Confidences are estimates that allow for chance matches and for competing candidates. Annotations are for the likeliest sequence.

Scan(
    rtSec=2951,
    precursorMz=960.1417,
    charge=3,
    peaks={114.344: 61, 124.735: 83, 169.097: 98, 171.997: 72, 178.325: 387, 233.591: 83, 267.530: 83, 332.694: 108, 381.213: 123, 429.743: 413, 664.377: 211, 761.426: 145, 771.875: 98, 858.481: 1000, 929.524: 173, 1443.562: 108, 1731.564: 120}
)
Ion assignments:
mz,ion
664.377,y6
332.694,y6 2+
761.426,y7 +P
381.213,y7 2+
858.481,y8 +P
429.743,y8 2+
929.524,y9 +A
169.097,int. AP
Match: TNSSSSAGGLASPGLATGTSSSAAPPPPPPTR (prob. 60%)
Observed mass: 2877.403 Da

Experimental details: The study's record names Yarrowia lipolytica and Rhodotorula toruloides. Experimental condition: strain: IFO0880; material: cells; method: label-free data-dependent acquisition, Orbitrap Fusion Lumos. Peptides were generated by digestion with trypsin. Fragmentation = HCD.